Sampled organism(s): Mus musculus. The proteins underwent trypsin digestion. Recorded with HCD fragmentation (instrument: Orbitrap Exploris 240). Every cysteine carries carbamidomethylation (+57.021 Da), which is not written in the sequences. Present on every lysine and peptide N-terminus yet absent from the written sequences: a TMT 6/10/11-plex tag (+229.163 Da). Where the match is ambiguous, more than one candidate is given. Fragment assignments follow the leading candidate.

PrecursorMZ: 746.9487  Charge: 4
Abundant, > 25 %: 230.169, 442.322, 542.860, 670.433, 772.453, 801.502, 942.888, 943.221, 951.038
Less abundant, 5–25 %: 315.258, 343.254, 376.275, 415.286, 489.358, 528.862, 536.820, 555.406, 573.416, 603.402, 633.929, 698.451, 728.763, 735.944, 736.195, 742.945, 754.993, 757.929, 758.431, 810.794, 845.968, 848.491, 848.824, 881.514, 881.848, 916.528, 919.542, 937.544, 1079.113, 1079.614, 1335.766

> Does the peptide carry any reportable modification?
Yes, specifically deamidation on N4.

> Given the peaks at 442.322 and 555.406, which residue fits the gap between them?
Between the peaks lies a gap of 113.084, matching leucine or isoleucine (L/I), for which the residue mass is 113.084.

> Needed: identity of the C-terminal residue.
Lysine, symbol K.

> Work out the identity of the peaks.
230.17 intact tag; 315.26 a1+; 343.25 b1+; 376.28 y1+; 415.29 internal GK; 442.32 b2+; 489.36 y2+; 536.82 y7++; 542.86 b6++; 555.41 b3+; 603.40 y3+; 670.43 b4+; 698.45 b9++; 728.76 b15+++; 754.99 b10++; 772.45 y16+++; 801.50 y5+; 810.79 y17+++; 845.97 y12++; 848.49 y18+++; 848.82 y18+++ isotope; 881.51 y19+++; 881.85 y19+++ isotope; 916.53 y6+; 951.04 y14++

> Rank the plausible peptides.
1. LVIN[Deamidated]GKPITIFQERDPTNIK (99%)

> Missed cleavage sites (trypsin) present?
Number missed: 1, directly after R14.

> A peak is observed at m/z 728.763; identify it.
m/z 728.763 represents b15+++, namely the first 15 residues (LVINGKPITIFQERD), charge 3+.

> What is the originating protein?
Glyceraldehyde-3-phosphate dehydrogenase (Gapdh, P16858), residues 65 to 84; the same sequence is also encoded elsewhere (other genes: 2).